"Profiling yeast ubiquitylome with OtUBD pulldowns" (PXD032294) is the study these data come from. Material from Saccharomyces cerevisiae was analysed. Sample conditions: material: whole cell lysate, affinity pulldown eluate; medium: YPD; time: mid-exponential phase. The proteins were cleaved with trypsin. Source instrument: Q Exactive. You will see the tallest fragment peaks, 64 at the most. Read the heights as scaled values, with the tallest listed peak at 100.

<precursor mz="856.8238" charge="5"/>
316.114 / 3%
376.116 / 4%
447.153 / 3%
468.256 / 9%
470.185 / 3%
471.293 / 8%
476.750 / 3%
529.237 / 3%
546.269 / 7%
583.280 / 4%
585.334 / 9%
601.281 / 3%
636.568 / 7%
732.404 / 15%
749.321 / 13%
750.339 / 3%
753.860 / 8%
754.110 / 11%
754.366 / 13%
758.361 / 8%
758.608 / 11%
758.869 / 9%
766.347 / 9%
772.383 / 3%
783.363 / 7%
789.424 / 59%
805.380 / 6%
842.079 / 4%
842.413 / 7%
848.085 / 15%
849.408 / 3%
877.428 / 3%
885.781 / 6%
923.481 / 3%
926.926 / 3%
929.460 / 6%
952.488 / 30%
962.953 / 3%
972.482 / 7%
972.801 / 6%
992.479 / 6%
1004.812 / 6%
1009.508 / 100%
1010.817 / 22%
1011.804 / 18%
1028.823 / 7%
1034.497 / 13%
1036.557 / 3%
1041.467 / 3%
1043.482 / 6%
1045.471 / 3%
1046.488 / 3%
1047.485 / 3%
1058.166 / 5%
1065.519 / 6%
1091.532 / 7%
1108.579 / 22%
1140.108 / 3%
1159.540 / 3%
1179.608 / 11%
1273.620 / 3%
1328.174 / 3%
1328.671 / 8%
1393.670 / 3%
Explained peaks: 316.114: internal EDA, 376.116: internal MED, 447.153: internal MEDA, 470.185: b4-H2O, 471.293: y4, 476.750: y8²⁺, 585.334: y5, 601.281: b5, 732.404: y6, 789.424: y7, 848.085: b22³⁺, 885.781: b23³⁺, 929.460: b24³⁺, 952.488: y8, 972.482: b25³⁺, 992.479: y9-NH3, 1009.508: y9, 1010.817: b26³⁺, 1034.497: b27³⁺, 1058.166: b28³⁺, 1065.519: b9, 1108.579: y10, 1179.608: y11, 1328.174: b23²⁺, 1328.671: b23²⁺+i
Plausible peptides:
* EDKDILHVDIPVTRPDILHAC(mmts)DIMEDAAVGYGFNNLPK [0.90]
Precursor mass error: +1.7 ppm; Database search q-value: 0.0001; Protein: Phenylalanine--tRNA ligase beta subunit (FRS1, P15624); Protein positions: 333-370; Taxon: Saccharomyces cerevisiae; Measured neutral mass: 4279.083 Da; Stretches of unproven order: E1-I5, L6-D9, I10-D22, N35-K38